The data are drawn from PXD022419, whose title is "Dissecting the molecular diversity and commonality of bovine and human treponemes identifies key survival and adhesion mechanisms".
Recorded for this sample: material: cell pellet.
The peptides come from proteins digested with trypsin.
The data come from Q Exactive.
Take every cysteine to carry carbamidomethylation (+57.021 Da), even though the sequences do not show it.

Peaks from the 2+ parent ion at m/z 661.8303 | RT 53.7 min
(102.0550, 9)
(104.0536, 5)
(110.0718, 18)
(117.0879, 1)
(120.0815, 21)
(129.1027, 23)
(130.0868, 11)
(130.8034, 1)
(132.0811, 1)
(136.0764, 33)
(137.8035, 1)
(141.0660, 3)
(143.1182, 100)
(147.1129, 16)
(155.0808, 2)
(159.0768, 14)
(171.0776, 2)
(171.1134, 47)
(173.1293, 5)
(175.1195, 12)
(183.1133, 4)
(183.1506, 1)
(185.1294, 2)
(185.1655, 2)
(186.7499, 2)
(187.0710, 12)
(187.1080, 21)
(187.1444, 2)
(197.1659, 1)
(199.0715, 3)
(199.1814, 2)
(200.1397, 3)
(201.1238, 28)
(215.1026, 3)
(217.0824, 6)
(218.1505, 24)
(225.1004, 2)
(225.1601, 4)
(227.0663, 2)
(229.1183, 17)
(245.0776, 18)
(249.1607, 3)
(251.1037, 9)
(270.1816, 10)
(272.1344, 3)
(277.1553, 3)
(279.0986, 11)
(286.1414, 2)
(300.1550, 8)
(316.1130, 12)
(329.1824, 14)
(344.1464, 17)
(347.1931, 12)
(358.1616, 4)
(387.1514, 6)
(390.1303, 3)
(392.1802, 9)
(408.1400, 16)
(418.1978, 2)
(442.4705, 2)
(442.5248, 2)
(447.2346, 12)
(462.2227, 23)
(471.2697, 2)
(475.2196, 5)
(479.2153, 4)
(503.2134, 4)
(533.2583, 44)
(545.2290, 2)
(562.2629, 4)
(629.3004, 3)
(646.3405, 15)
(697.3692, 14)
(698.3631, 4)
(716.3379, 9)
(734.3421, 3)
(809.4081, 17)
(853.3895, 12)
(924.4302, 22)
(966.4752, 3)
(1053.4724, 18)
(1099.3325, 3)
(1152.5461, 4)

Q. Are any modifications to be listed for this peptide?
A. None.

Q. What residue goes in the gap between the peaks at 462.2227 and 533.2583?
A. That is a gap of 71.0356, so it matches alanine (A) (residue mass 71.0371).

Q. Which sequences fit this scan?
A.
1. GIVEDYIADEAK (99%)

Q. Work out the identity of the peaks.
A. 147.1129 y1, 218.1505 y2, 347.1931 y3, 462.2227 y4, 533.2583 y5, 646.3405 y6, 809.4081 y7, 924.4302 y8, 1053.4724 y9, 1152.5461 y10, 171.1134 b2, 270.1816 b3, 129.1027 y1-H2O, 130.0868 y1-NH3, 200.1397 y2-H2O, 201.1238 y2-NH3, 329.1824 y3-H2O, 143.1182 a2, 159.0768 int. AD-CO, 185.1294 int. IA, 187.0710 int. AD, 217.0824 int. ED-CO, 227.0663 int. ED-H2O, 229.1183 int. VE, 245.0776 int. ED, 249.1607 int. YI-CO, 251.1037 int. DY-CO, 277.1553 int. YI, 279.0986 int. DY, 300.1550 int. IAD, 316.1130 int. ADE, 344.1464 int. VED, 387.1514 int. ADEA, 390.1303 int. EDY-H2O, 392.1802 int. DYI, 408.1400 int. EDY, 102.0550 imm(E), 136.0764 imm(Y)

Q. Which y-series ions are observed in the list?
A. y1, y2, y3, y4, y5, y6, y7, y8, y9 and y10.

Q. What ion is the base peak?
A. m/z 143.1182 is labelled a2, which refers to the first 2 residues (GI), charge 1+, minus CO.